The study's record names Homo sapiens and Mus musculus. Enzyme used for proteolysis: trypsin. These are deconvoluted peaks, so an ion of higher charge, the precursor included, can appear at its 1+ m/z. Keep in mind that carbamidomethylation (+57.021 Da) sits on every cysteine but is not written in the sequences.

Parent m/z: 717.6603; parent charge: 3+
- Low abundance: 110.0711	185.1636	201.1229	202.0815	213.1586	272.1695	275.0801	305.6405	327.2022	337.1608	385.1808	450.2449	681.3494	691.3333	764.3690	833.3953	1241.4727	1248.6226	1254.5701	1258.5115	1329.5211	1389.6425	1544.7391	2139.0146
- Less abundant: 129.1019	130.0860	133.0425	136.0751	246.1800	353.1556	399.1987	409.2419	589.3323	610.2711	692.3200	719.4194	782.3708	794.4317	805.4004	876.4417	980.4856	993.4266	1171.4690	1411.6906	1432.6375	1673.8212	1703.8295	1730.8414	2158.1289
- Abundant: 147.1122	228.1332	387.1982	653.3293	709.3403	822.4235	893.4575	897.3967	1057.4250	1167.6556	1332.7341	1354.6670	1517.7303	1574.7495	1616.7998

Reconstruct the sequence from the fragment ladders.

At charge 3+, a precursor m/z of 717.6603 gives a neutral mass of 2149.959 Da.

y ions, from the C-terminus, starting at water plus a proton (19.018):
y1 147.1122: +128.0944 = K
y2 246.1800: +99.0678 = V
y3 409.2419: +163.0619 = Y
y5 653.3293: +244.0874 = a gap consistent with D + E, or M(+15.99) + P
y6 782.3708: +129.0415 = E
y7 897.3967: +115.0259 = D
y8 1057.4250: +160.0283 = C(+57.02)
y9 1171.4690: +114.0440 = N
y10 1258.5115: +87.0425 = S
Remaining mass between the last y ion and MH+: 892.45 = a gap (residues unknown)

The b ions, taken from the N-terminus, build up from a proton (1.007):
b(n) 337.1608: +336.1535 = a gap (residues unknown)
b(n) 450.2449: +113.0841 = L/I
b(n) 610.2711: +160.0262 = C(+57.02)
b(n) 709.3403: +99.0692 = V
b(n) 822.4235: +113.0832 = L/I
b(n) 893.4575: +71.0340 = A
b(n) 980.4856: +87.0281 = S
b(n) 1254.5701: +274.0845 = a gap consistent with C(+57.02) + N

These singly charged ions give only part of the sequence: <gap 336.1535>LCVLASNCDE<gap 244.0874>YVK. I and L are not distinguished.

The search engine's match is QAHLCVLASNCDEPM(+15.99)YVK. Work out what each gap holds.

- QAH: calculated 336.155, observed 336.1535
- PM(+15.99): calculated 244.088, observed 244.0874
Peptide mass: 2149.959 Da (calculated).

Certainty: high, 99%
Matched peaks:
m/z 147.1122: y1 +K
m/z 246.1800: y2 +V
m/z 409.2419: y3 +Y
m/z 653.3293: y5 +PM(+15.99)
m/z 782.3708: y6 +E
m/z 897.3967: y7 +D
m/z 1057.4250: y8 +C
m/z 1171.4690: y9 +N
m/z 1258.5115: y10 +S
m/z 337.1608: b3 +QAH
m/z 450.2449: b4 +L
m/z 610.2711: b5 +C
m/z 305.6405: b5++
m/z 709.3403: b6 +V
m/z 822.4235: b7 +L
m/z 893.4575: b8 +A
m/z 980.4856: b9 +S
m/z 1254.5701: b11 +NC
m/z 129.1019: y1-H2O
m/z 130.0860: y1-NH3
m/z 589.3323: y5-CH4SO
m/z 764.3690: y6-H2O
m/z 833.3953: y7-CH4SO
m/z 993.4266: y8-CH4SO
m/z 1241.4727: y10-NH3
m/z 691.3333: b6-H2O
m/z 692.3200: b6-NH3
m/z 805.4004: b7-NH3
m/z 876.4417: b8-NH3
m/z 681.3494: a6
m/z 794.4317: a7
m/z 185.1636: internal-VL-CO
m/z 202.0815: internal-SN
m/z 213.1586: internal-VL
m/z 275.0801: internal-NC
m/z 110.0711: imm(H)
m/z 133.0425: imm(C(cam))
m/z 136.0751: imm(Y)